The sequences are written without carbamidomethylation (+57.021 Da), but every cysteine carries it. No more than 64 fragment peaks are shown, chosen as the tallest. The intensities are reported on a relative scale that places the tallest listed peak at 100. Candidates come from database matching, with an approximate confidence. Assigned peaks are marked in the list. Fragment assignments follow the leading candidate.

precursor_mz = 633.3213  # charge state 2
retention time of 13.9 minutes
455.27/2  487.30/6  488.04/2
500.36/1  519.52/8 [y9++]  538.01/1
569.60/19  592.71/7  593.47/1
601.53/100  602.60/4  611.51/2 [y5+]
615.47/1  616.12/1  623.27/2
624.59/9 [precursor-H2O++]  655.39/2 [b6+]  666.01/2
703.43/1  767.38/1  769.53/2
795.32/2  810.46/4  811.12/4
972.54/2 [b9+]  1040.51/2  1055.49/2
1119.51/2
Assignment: LDRNGVGM[Oxidation]LM[Oxidation]K
Assignment confidence: 0.90
Modifications: oxidation on M8 and oxidation on M10; Elemental formula: C51H92N16O17S2; Calculated monoisotopic mass: 1264.6268 Da; Precursor mass error: +1.0 ppm; Explained intensity: 13%; Cleavages seen: 3 of 10; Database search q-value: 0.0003

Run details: Species in the dataset: Acetobacterium wieringae and Anaerotignum neopropionicum DSM 3847. The digesting enzyme was trypsin. Mass spectrometer LTQ Orbitrap, fragmentation CID. Low-resolution MS/MS; allow 0.5 m/z on fragment masses.